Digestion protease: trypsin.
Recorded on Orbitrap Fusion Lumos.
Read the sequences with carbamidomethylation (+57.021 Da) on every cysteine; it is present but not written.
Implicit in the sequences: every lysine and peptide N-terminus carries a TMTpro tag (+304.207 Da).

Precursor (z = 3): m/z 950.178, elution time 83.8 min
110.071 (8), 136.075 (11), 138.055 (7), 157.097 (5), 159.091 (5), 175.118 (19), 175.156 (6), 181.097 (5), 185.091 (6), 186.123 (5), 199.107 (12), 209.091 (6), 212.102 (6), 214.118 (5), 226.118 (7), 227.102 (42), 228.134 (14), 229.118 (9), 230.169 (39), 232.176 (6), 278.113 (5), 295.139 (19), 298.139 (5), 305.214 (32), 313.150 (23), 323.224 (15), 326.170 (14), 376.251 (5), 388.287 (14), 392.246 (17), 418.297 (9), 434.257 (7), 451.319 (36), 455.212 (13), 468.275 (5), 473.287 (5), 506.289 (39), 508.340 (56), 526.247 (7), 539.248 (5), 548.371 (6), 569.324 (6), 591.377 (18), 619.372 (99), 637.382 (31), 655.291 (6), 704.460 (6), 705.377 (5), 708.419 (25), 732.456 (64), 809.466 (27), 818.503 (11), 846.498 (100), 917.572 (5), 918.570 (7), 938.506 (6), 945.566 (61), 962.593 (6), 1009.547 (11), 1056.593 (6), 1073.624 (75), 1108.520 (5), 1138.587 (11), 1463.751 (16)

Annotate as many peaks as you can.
{"y1 +K": 451.319, "y2 +G": 508.340, "y3 +E": 637.382, "y4 +A": 708.419, "y5 +T": 809.466, "y6 +E": 938.506, "y7 +A": 1009.547, "y8 +E": 1138.587, "y11 +PEV": 1463.751, "b1 +S": 392.246, "b3 +GG": 506.289, "b4 +L": 619.372, "b5 +L": 732.456, "b6 +N": 846.498, "b7 +V": 945.566, "b8 +Q": 1073.624, "b8-NH3": 1056.593, "a4": 591.377, "a5": 704.460, "a6": 818.503, "a7": 917.572, "internal-PS-CO": 157.097, "internal-PS": 185.091, "internal-NV-CO": 186.123, "internal-PE-CO": 199.107, "internal-PE-H2O": 209.091, "internal-NV": 214.118, "internal-QP": 226.118, "internal-PE": 227.102, "internal-LN": 228.134, "internal-EV": 229.118, "internal-QPS-H2O": 295.139, "internal-QPS": 313.150, "internal-PEV": 326.170, "internal-PEVE": 455.212, "internal-PEVEA": 526.247, "internal-PSQPE": 539.248, "internal-PEVEAE": 655.291, "intact tag": 305.214}

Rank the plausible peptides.
SGGLLNVQPSQPEVEAETAEGK
Reliability: 99%
Could also be: none

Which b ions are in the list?
b1, b3, b4, b5, b6, b7 and b8.

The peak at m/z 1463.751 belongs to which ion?
The annotation at m/z 1463.751 is y11, which stands for the last 11 residues (PEVEAETAEGK), charge 1+.

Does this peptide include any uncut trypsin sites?
No site was missed.